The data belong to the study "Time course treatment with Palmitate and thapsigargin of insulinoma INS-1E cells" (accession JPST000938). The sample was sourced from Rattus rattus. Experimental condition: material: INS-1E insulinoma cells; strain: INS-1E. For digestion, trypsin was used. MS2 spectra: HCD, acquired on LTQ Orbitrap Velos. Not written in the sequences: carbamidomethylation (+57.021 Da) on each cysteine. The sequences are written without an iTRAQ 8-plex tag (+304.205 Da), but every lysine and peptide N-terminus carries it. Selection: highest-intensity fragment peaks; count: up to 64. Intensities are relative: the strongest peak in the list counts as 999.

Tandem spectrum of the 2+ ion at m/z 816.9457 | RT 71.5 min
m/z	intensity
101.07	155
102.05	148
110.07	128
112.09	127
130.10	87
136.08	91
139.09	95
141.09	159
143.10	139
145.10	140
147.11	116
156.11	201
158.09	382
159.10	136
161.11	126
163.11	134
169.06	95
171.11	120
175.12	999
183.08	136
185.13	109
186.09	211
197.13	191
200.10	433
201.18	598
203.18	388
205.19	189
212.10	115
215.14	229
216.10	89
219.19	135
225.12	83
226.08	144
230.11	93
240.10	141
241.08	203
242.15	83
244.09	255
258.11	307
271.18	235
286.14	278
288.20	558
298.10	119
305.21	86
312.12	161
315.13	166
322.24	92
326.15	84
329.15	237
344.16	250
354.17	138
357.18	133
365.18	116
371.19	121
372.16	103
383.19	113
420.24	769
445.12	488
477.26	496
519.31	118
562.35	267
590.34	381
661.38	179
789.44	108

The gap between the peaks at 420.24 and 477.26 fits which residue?
The match is glycine (G): gap 57.02, residue mass 57.02.

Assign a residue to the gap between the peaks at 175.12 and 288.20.
A difference of 113.08 is observed; it matches leucine or isoleucine (L/I), residue mass 113.08.

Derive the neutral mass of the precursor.
1631.877 Da; that is (m/z − 1.00728) times 2.

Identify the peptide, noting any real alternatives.
DGLAQELANEIR - firm, 99%

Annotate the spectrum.
101.07: immonium Q
102.05: immonium E
112.09: immonium R-17
158.09: y1-17
175.12: y1
242.15: internal GLA
271.18: y2-17
288.20: y2
305.21: cleaved tag
315.13: internal ANE
329.15: internal AQE
357.18: internal NEI
371.19: internal QEL
420.24: b1
477.26: b2
562.35: a3
590.34: b3
661.38: b4
789.44: b5

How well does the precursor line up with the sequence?
From the calculated m/z, 816.9466, an error of -1.0 ppm follows.

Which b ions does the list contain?
b1, b2, b3, b4 and b5.